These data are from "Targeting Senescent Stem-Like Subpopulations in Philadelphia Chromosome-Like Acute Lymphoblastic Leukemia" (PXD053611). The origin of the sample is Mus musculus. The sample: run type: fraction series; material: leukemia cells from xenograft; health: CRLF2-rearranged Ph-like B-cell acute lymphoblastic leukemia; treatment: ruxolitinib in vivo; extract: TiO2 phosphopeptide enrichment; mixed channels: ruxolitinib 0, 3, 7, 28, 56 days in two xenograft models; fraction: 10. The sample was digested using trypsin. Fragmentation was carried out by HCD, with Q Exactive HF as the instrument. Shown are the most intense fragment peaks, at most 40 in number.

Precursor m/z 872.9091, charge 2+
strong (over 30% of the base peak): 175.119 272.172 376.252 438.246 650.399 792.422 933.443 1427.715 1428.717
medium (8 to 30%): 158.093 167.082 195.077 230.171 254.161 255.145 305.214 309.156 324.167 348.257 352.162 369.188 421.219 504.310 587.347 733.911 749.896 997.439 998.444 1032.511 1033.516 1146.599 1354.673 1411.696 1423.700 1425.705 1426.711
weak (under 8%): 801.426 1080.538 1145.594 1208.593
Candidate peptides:
1. (tmtpro)-AQM(ox)C(cam)ADVLPS(ph)PR (confidence 0.99)
Modified residues: a TMTpro tag on the N-terminus, oxidation on M3, carbamidomethylation on C4 and phosphorylation on S10 | Monoisotopic mass: 1743.8010 Da | Mass error: +1.5 ppm | Matched intensity: 54% | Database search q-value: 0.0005 | Protein: DNA topoisomerase 2-alpha (Top2a, Q01320) | Precursor neutral mass: 1743.804 Da | Order taken from the database: M3-D6, V7-S10
Interpreted peaks: 158.093 -> y1-NH3, 175.119 -> y1, 254.161 -> y2-H2O, 255.145 -> y2-NH3, 272.172 -> y2, 305.214 -> cleaved tag, 348.257 -> a1, 376.252 -> b1, 438.246 -> y4-H3PO4, 504.310 -> b2, 587.347 -> b3-CH4SO, 650.399 -> y6-H3PO4, 933.443 -> b6-CH4SO, 997.439 -> b6, 998.444 -> b6 iso1, 1032.511 -> b7-CH4SO, 1145.594 -> b8-CH4SO